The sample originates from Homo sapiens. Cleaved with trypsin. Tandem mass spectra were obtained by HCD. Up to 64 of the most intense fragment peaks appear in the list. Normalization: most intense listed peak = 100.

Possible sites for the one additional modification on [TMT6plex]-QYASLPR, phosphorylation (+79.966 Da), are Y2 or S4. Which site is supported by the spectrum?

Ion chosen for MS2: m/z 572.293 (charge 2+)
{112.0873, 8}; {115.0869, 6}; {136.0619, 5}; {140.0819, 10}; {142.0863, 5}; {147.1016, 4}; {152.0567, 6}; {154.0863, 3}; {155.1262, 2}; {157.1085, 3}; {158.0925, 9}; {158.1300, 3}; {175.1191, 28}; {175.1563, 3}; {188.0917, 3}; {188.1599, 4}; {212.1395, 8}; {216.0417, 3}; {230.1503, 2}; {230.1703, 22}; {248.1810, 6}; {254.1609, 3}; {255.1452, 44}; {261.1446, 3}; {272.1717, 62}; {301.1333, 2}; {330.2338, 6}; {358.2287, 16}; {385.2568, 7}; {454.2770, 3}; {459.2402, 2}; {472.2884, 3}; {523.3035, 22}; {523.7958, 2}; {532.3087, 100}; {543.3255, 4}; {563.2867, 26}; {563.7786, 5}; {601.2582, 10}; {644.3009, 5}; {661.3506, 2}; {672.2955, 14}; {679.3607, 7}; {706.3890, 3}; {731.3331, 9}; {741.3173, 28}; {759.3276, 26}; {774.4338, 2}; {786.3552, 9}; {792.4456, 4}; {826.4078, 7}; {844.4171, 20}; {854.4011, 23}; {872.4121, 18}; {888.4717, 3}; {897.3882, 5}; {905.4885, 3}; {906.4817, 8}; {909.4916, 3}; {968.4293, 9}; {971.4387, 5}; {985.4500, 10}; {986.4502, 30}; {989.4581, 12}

It sits on Y2: [TMT6plex]-QY[Phospho]ASLPR. It is Y2, and not S4, that fits y(5) at 543.3255, b(2) at 601.2582 and b(3) at 672.2955.

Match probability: 99%
Identified fragments:
R-NH3 immonium 112.0873
y(1)-H2O 157.1085
y(1)-NH3 158.0925
y(1) 175.1191
Y(ph) immonium 216.0417
intact tag 230.1703
y(2)-H2O 254.1609
y(2)-NH3 255.1452
y(2) 272.1717
a(1) 330.2338
b(1) 358.2287
y(3) 385.2568
y(4)-H2O 454.2770
y(4) 472.2884
precursor-H3PO4^2+ 523.3035
y(5) 543.3255
precursor-H2O^2+ 563.2867
precursor-NH3^2+ 563.7786
b(2) 601.2582
a(3) 644.3009
b(3) 672.2955
a(4) 731.3331
b(4)-H2O 741.3173
b(4) 759.3276
y(6) 786.3552
a(5) 844.4171
b(5)-H2O 854.4011
b(5) 872.4121